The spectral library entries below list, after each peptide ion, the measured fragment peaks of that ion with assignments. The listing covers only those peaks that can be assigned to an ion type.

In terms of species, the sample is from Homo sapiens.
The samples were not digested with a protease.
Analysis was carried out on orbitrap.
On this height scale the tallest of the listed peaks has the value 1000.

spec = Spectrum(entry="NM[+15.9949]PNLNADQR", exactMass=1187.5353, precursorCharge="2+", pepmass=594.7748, moz=[86.097, 87.056, 175.119, 198.087, 212.103, 245.059, 262.086, 303.178, 325.187, 418.205, 489.242, 562.776, 586.262, 603.285, 625.293, 716.369, 830.404, 910.439, 927.464], intensity=[12, 14, 15, 17, 28, 56, 216, 121, 11, 12, 48, 17, 14, 56, 26, 66, 30, 50, 1000], ann=["immonium L/I", "a1", "y1", "b2-CH4SO", "PN internal", "b2-NH3", "b2", "y2", "PNL internal", "y3", "y4", "precursor-CH4SO 2+", "b5", "y5", "PNLNAD internal", "y6", "y7", "y8-NH3", "y8"])
Confidence: secure

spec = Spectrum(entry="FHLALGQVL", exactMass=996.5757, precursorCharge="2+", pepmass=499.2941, moz=[72.081, 84.045, 86.097, 101.071, 110.072, 120.081, 132.102, 231.171, 242.150, 285.134, 384.213, 398.218, 469.257, 582.340, 639.364, 767.417, 866.487], intensity=[452, 62, 1000, 35, 21, 60, 364, 90, 35, 40, 18, 63, 70, 87, 81, 235, 34], ann=["immonium V", "immonium Q-NH3", "immonium L/I", "immonium Q", "immonium H", "immonium F", "y1", "y2", "ALG internal", "b2", "b7 2+", "b3", "b4", "b5", "b6", "b7", "b8"])
Confidence: secure

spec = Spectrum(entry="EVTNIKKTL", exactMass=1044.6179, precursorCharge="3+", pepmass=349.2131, moz=[132.102, 201.124, 211.109, 215.140, 233.150, 329.183, 343.234, 361.246, 370.282, 449.792, 458.796, 471.330, 484.326, 489.341, 584.415, 602.425, 699.447, 716.470, 799.505, 800.495, 817.516], intensity=[194, 212, 92, 50, 111, 86, 52, 276, 67, 28, 31, 135, 47, 616, 54, 515, 178, 412, 194, 25, 1000], ann=["y1", "a2", "b2-H2O", "y2-H2O", "y2", "TNI internal", "y3-H2O", "y3", "IKK internal", "y8-H2O 2+", "y8 2+", "y4-H2O", "NIKK internal", "y4", "y5-H2O", "y5", "y6-NH3", "y6", "y7-H2O", "y7-NH3", "y7"])
Confidence: secure

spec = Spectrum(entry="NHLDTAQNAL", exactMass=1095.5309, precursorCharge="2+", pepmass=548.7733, moz=[84.045, 86.097, 87.056, 88.040, 101.071, 110.072, 132.102, 158.092, 173.092, 186.087, 189.087, 200.103, 203.139, 217.081, 235.082, 243.108, 252.109, 299.171, 317.182, 317.650, 326.656, 365.192, 390.686, 447.706, 474.714, 480.218, 563.257, 581.268, 634.296, 652.303, 763.342, 780.362, 894.406, 948.418, 965.443], intensity=[195, 542, 415, 43, 363, 90, 306, 128, 132, 164, 81, 59, 281, 258, 63, 134, 269, 52, 62, 106, 158, 142, 87, 276, 113, 165, 181, 329, 426, 762, 63, 1000, 324, 73, 284], ann=["immonium Q-NH3", "immonium L/I", "a1", "immonium D", "immonium Q", "immonium H", "y1", "NA-CO internal", "TA internal", "NA internal", "DT-CO internal", "AQ internal", "y2", "DT internal", "b2-NH3", "QN internal", "b2", "y3-H2O", "y3", "b6-H2O 2+", "b6 2+", "b3", "b7 2+", "b8 2+", "b9-NH3 2+", "b4", "b5-H2O", "b5", "b6-H2O", "b6", "b7-NH3", "b7", "b8", "b9-NH3", "b9"])
Confidence: secure

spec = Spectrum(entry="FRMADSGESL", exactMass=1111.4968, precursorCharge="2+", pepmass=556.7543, moz=[84.045, 86.097, 102.055, 104.053, 120.081, 132.102, 201.124, 219.134, 621.283, 708.313, 765.333, 866.382, 894.375, 963.396, 981.407], intensity=[140, 1000, 202, 189, 257, 396, 96, 272, 156, 73, 193, 106, 480, 61, 71], ann=["immonium E-H2O", "immonium L/I", "immonium E", "immonium M", "immonium F", "y1", "y2-H2O", "y2", "b5", "b6", "b7", "a8", "b8", "b9-H2O", "b9"])
Confidence: secure